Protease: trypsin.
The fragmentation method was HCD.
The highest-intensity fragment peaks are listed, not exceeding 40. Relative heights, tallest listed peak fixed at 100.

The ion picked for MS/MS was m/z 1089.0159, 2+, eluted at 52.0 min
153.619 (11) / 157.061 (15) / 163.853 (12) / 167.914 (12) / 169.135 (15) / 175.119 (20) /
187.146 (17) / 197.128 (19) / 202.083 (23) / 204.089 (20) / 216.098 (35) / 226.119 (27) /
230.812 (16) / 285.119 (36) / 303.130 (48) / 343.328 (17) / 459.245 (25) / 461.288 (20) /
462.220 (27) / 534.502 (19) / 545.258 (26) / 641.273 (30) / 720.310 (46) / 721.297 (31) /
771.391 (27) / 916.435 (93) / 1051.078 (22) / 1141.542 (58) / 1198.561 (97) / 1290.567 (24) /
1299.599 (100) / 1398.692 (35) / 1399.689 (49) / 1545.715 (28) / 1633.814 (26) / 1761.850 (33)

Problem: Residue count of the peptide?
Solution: It contains 20 residues.

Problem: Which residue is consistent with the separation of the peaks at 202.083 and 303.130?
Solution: The gap is 101.047, which matches threonine (T), residue mass 101.048.

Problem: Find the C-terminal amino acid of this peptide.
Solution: K, that is, lysine.

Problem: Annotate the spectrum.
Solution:
462.22,y4
720.31,y6
916.44,y8
1141.54,y10
1198.56,y11
1299.60,y12
1398.69,y13
1545.72,y14
1761.85,y16
202.08,b2
303.13,b3
545.26,b5
285.12,b3-H2O
169.14,PV-CO internal
197.13,PV internal
216.10,NT internal
226.12,PQ internal
1399.69,y13 13C

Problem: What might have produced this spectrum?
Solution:
* SNTLESFVTGPQPVEEADEK	0.99